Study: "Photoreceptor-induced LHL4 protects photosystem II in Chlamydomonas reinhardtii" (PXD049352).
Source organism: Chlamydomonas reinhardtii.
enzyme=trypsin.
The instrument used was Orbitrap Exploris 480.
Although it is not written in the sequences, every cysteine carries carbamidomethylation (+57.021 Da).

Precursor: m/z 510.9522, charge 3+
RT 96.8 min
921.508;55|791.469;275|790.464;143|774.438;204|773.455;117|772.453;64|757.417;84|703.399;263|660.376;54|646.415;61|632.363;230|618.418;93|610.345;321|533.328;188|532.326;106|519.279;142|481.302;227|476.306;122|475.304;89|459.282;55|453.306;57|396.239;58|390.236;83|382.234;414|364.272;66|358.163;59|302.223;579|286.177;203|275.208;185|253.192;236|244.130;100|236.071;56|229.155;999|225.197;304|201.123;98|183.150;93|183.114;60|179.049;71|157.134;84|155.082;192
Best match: (+26)-LLEVEFAALEDKK (0.90)
Calculated monoisotopic mass: 1529.8341 Da
Precursor mass error: +0.4 ppm
Backbone bonds with an ion: 10 of 12
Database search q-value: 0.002
Observed mass: 1529.835 Da
Order not shown by the fragments: L1-L2
Fragment ions:
921.508;55 = y(8)|791.469;275 = none|790.464;143 = none|774.438;204 = y(7)|773.455;117 = none|772.453;64 = none|757.417;84 = b(6)|703.399;263 = y(6)|660.376;54 = none|646.415;61 = none|632.363;230 = y(5)|618.418;93 = none|610.345;321 = b(5)|533.328;188 = none|532.326;106 = none|519.279;142 = y(4)|481.302;227 = b(4)|476.306;122 = none|475.304;89 = none|459.282;55 = none|453.306;57 = a(4)|396.239;58 = none|390.236;83 = y(3)|382.234;414 = b(3)|364.272;66 = none|358.163;59 = int(EVE)|302.223;579 = none|286.177;203 = none|275.208;185 = y(2)|253.192;236 = b(2)|244.130;100 = none|236.071;56 = none|229.155;999 = none|225.197;304 = a(2)|201.123;98 = none|183.150;93 = none|183.114;60 = none|179.049;71 = none|157.134;84 = none|155.082;192 = none